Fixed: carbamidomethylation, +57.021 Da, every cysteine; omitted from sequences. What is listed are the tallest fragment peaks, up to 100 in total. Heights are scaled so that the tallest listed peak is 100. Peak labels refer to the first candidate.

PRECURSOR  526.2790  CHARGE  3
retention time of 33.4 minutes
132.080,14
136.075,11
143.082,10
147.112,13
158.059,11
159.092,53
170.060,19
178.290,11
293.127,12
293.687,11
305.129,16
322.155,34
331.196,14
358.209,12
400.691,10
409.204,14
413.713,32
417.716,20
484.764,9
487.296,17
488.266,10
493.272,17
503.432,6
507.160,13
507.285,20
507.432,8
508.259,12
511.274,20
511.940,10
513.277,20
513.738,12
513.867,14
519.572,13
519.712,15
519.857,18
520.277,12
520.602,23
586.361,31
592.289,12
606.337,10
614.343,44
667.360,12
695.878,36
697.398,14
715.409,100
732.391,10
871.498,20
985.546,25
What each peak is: 136.075 [Imm-Y], 147.112 [y1], 159.092 [Imm-W], 293.687 [y5++], 322.155 [a2], 331.196 [y3], 358.209 [y6++], 484.764 [y9-NH3++], 487.296 [y4], 493.272 [y9++], 513.277 [internal K[GG]NGV], 520.277 [precursor-H2O+++], 520.602 [precursor-NH3+++], 586.361 [y5], 592.289 [b3], 614.343 [y10++], 695.878 [y11++], 697.398 [y6-H2O], 715.409 [y6], 871.498 [y8], 985.546 [y9]
Best match: WYK[GG]NGVEVRPSK - 99%
Chemical formula: C71H109N21O20
Theoretical neutral mass: 1575.8158 Da
Matched intensity: 59%
Bonds covered: 9 of 11
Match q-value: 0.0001
From protein: Myosin-binding protein C, fast-type (Mybpc2, Q5XKE0)
Position in protein: 466-477
Taxon: Mus musculus
Observed mass: 1575.815 Da
Residues the ladder does not order: G5-V6, P10-S11

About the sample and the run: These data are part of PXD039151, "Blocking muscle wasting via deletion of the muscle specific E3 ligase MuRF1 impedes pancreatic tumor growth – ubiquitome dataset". Sample: Mus musculus. Sample conditions: material: tibialis anterior muscle (pooled); extract: diGly (K-ε-GG) ubiquitin remnant peptide enrichment. Enzymatic digestion was performed using trypsin. Data were collected with HCD fragmentation on Orbitrap Fusion Lumos.